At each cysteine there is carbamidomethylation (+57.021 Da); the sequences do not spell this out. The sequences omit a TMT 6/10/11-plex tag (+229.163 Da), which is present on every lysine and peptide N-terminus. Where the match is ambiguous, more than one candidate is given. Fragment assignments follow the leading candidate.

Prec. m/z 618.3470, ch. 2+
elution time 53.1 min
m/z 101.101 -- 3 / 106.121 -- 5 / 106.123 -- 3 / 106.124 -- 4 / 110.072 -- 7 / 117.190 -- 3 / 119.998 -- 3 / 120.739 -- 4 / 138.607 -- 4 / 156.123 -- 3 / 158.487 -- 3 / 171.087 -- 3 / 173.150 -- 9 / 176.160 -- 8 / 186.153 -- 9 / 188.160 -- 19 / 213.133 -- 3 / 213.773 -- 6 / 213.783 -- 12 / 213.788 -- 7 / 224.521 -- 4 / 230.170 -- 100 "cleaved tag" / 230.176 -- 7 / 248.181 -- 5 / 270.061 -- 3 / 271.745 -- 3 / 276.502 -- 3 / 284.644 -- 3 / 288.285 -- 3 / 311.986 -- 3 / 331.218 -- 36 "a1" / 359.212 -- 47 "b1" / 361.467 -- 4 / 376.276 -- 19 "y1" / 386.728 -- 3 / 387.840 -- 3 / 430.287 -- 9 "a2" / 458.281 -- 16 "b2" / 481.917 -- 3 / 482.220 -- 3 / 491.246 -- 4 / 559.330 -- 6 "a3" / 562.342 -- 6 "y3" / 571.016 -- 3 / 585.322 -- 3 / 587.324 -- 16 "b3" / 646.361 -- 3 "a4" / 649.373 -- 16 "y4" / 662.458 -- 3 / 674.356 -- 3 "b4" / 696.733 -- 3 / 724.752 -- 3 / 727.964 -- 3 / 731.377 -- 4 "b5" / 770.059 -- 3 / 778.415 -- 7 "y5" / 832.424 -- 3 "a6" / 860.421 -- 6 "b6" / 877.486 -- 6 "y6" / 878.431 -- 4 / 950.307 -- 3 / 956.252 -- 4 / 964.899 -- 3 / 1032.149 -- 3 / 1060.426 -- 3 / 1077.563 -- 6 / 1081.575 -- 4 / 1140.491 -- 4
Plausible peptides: {"EVESGEK": "very high, 99%"}
Modified residues: only the fixed ones; Mass error: -1.3 ppm; Explained intensity: 57%; Backbone bonds with an ion: 6 of 6; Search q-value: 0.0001; Protein match: RE31520p (Dmel\CG9667, Q9VHV6); Protein's organism: Drosophila melanogaster; Neutral mass: 1234.679 Da

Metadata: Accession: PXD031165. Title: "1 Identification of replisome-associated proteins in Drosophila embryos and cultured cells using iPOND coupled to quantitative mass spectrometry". Species: Drosophila melanogaster. Conditions of this sample: material: whole embryos; time: 3-5 h after egg laying (post-MZT); extract: iPOND streptavidin pull-down of EdU-labelled nascent chromatin; multiplexed conditions: EdU pulse and thymidine chase replicates. Digestion was done with trypsin. The spectra were recorded with HCD fragmentation.